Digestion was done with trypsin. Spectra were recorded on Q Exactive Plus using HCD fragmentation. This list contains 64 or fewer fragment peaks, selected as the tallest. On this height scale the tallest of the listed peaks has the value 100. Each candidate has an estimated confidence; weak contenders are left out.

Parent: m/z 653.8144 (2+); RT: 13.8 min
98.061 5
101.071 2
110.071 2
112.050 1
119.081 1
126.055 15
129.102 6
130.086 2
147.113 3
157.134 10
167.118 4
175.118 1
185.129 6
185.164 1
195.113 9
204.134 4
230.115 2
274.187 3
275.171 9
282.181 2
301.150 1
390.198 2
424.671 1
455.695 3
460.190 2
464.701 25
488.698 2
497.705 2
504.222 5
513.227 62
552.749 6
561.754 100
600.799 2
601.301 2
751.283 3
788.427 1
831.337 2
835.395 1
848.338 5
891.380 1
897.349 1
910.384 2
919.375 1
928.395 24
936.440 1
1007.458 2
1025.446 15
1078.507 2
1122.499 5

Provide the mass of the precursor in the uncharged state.
A neutral mass of 1305.614 Da follows from (m/z − 1.00728) × 2.

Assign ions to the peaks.
- 147.113: y1 +K
- 204.134: y2 +G
- 275.171: y3 +A
- 390.198: y4 +D
- 831.337: y8
- 928.395: y9 +P
- 464.701: y9++
- 1025.446: y10 +P
- 513.227: y10++
- 1122.499: y11 +P
- 561.754: y11++
- 185.129: b2 +AL
- 282.181: b3 +P
- 129.102: y1-H2O
- 130.086: y1-NH3
- 910.384: y9-H2O
- 455.695: y9-H2O++
- 504.222: y10-H2O++
- 552.749: y11-H2O++
- 167.118: b2-H2O
- 157.134: a2
- 195.113: internal-PP
- 110.071: Imm-H

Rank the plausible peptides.
ALPPPGSC(+57.02)HDAGK
Assignment confidence: firm, 99%
Other candidates: nothing close

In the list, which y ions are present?
y1, y2, y3, y4, y8, y9, y10 and y11.